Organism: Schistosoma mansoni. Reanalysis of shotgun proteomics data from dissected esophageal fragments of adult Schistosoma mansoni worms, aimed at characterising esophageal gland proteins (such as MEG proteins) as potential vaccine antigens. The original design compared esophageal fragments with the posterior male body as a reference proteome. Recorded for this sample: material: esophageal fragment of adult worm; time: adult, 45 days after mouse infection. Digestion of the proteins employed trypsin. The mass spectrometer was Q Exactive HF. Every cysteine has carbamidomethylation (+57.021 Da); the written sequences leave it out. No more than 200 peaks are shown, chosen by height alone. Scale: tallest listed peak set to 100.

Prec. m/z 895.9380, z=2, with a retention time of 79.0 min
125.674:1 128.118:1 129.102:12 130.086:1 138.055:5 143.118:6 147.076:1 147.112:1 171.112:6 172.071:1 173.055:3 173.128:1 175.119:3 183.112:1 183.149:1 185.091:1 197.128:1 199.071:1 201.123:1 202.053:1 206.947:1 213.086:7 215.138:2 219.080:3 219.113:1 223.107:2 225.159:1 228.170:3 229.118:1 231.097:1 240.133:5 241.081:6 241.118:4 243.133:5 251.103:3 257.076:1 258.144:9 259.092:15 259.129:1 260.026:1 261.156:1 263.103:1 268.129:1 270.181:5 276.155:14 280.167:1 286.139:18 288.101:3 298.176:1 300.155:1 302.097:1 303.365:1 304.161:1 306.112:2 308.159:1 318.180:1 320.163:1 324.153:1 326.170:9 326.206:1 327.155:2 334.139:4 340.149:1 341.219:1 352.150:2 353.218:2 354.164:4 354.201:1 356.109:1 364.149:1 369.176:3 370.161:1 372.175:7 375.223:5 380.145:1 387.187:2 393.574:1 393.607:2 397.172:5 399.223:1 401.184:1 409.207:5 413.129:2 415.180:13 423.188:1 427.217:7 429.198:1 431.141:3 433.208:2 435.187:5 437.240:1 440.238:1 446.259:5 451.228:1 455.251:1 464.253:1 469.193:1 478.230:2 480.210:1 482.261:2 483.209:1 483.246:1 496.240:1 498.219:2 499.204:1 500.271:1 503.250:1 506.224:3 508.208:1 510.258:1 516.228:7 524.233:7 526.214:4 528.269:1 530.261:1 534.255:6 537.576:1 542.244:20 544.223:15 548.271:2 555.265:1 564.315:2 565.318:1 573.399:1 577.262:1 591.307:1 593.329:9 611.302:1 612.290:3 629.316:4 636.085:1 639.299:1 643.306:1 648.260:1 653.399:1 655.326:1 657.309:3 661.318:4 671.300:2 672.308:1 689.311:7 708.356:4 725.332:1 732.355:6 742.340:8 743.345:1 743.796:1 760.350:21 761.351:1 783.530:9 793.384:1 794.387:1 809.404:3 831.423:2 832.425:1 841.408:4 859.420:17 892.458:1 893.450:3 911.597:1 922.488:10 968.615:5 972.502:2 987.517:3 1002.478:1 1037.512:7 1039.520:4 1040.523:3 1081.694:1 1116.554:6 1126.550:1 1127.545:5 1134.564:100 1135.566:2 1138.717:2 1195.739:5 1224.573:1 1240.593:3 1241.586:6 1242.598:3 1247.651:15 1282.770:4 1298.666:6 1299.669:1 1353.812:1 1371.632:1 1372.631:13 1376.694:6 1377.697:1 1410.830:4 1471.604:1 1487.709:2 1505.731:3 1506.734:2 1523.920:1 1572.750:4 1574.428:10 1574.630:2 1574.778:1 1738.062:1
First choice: DGIEELPDLTDFAVKE
Confidence: high
Other contenders: none found
Modified residues: none
Chemical formula: C79H123N17O30
Calculated monoisotopic mass: 1789.8622 Da
Precursor mass error: -0.4 ppm
Explained intensity: 55%
Backbone bonds with an ion: 13 of 15
Protein: Proteasome subunit beta (A0A3Q0KHT5)
Residues: 178-193
Species: Schistosoma mansoni
Neutral mass: 1789.861 Da
Residues whose order the peaks leave open: D1-G2, K15-E16
Annotated peaks: 276.155 is y2, 375.223 is y3, 446.259 is y4, 593.329 is y5, 708.356 is y6, 809.404 is y7, 922.488 is y8, 1037.512 is y9, 1134.564 is y10, 1247.651 is y11, 1376.694 is y12, 1505.731 is y13, 173.055 is b2, 286.139 is b3, 415.180 is b4, 544.223 is b5, 657.309 is b6, 259.129 is y2-NH3, 510.258 is y9-H2O^2, 1116.554 is y10-H2O, 1487.709 is y13-H2O, 268.129 is b3-H2O, 397.172 is b4-H2O, 526.214 is b5-H2O, 639.299 is b6-H2O, 258.144 is a3, 387.187 is a4, 516.228 is a5, 629.316 is a6, 143.118 is internal GI-CO, 171.112 is internal GI, 185.091 is internal PD-CO, 197.128 is internal LT-H2O, 201.123 is internal DL-CO, 213.086 is internal PD, 215.138 is internal LT, 219.113 is internal FA, 228.170 is internal VK, 229.118 is internal DL, 231.097 is internal EE-CO, 241.081 is internal EE-H2O, 243.133 is internal IE, 259.092 is internal EE, 263.103 is internal DF, 300.155 is internal GIE, 318.180 is internal FAV, 326.170 is internal LPD, 334.139 is internal DFA, 354.164 is internal IEE-H2O, 364.149 is internal TDF, 372.175 is internal IEE, 427.217 is internal PDLT, 429.198 is internal GIEE, 433.208 is internal DFAV, 435.187 is internal TDFA, 542.244 is internal PDLTD, 689.311 is internal PDLTDF, 1135.566 is y10 13C, 1377.697 is y12 13C, 1506.734 is y13 13C